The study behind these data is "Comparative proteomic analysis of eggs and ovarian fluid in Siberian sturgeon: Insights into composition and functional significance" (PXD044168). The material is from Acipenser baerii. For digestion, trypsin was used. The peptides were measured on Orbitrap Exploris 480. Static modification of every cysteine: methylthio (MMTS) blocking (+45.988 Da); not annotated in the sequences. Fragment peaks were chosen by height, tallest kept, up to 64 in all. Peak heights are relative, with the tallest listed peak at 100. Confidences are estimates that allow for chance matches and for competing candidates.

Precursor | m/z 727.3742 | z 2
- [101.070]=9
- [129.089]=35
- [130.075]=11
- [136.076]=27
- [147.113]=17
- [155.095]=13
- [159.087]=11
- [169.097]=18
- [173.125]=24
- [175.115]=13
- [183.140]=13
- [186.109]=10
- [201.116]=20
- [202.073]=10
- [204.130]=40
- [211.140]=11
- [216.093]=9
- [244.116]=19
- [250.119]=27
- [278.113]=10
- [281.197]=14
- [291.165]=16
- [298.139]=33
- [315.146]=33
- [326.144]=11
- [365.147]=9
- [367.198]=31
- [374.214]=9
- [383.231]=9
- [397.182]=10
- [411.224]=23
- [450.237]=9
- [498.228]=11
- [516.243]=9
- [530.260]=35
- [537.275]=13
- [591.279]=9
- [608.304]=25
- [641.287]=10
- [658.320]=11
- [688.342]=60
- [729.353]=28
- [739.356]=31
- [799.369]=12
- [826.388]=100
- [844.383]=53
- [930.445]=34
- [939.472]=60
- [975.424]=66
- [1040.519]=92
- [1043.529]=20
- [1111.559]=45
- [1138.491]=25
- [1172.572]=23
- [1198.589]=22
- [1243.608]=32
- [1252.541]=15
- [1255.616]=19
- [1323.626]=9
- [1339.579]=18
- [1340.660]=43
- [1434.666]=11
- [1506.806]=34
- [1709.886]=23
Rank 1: IPAEINQPNWSGK (99%)
PTMs: none | Theoretical neutral mass: 1452.7361 Da | Mass error: -1.6 ppm | Share of listed intensity explained: 20% | Backbone bonds with an ion: 8 of 12 | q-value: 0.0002
Peak labels: [(101.070, "imm(Q)"), (147.113, "y1"), (291.165, "y3"), (383.231, "a4"), (411.224, "b4"), (688.342, "y6"), (799.369, "y7-NH3"), (930.445, "y8"), (1043.529, "y9"), (1172.572, "y10"), (1243.608, "y11"), (1323.626, "y12-NH3"), (1340.660, "y12")]
Likely co-fragmented peptide: LSNYMDAQYYGK [z=2] - y3 367.198, y4 530.260, y5 658.320, y6 729.353, y7 844.383, y8 975.424, y9 1138.491